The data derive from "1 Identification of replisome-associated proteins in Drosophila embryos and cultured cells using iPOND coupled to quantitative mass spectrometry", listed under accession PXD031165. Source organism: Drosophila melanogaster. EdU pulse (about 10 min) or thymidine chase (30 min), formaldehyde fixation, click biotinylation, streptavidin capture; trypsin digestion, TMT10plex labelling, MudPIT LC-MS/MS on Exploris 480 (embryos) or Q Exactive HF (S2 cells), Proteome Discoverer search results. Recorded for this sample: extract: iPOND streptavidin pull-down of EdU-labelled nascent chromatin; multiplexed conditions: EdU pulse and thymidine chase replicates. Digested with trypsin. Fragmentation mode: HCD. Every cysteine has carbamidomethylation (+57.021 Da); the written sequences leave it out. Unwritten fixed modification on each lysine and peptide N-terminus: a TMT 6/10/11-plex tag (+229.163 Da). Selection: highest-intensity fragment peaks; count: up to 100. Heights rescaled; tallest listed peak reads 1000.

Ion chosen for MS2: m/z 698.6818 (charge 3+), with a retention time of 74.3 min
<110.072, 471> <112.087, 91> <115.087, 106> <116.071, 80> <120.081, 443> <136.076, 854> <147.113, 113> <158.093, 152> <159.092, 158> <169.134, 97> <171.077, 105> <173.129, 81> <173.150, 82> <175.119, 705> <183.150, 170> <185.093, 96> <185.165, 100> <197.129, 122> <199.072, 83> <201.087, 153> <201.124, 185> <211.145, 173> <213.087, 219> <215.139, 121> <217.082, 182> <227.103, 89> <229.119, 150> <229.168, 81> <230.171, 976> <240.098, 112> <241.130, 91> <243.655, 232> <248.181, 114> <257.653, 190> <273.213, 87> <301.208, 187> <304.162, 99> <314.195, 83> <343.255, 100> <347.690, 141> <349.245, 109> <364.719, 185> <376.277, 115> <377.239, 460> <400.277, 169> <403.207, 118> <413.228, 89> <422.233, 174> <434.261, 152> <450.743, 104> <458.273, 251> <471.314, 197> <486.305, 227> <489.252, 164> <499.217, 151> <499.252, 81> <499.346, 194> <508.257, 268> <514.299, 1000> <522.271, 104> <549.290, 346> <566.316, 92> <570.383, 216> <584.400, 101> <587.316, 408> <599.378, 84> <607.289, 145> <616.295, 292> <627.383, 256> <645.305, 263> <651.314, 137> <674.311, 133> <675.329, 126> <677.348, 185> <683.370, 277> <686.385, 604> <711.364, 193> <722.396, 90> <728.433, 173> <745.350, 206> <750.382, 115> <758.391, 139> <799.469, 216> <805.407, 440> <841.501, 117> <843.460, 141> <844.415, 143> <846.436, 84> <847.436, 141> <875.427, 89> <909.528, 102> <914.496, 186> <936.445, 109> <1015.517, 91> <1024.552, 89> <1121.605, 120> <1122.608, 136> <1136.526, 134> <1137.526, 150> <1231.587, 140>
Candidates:
1. FHLTDGDTDIVESLM(+15.99)R (99%)
Formula: C87[13C]4H145N22[15N]O31S
Calculated mass: 2093.0302 Da
Precursor error: -3.2 ppm
Intensity explained: 48%
Bonds covered: 12 of 15
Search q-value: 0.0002
Observed mass: 2093.024 Da
Stretches of unproven order: T8-D9, S13-M15
Matched peaks:
y1: 175.119
y4: 522.271
y5: 651.314
y6: 750.382
b1: 377.239
b2: 514.299
b2++: 257.653
b3: 627.383
b3++: 314.195
b4: 728.433
b4++: 364.719
b5: 843.460
b5++: 422.233
b6++: 450.743
b7++: 508.257
b9: 1231.587
b9++: 616.295
y1-NH3: 158.093
y4-CH4SO: 458.273
y5-CH4SO: 587.316
y6-CH4SO: 686.385
y7-CH4SO: 799.469
y7-NH3: 846.436
y8-CH4SO: 914.496
b5-H2O++: 413.228
b7-H2O++: 499.252
b9-H2O++: 607.289
a1: 349.245
a2: 486.305
parent-CH4SO+++: 677.348
immonium H: 110.072
immonium R-NH3: 112.087
immonium F: 120.081
whole tag: 230.171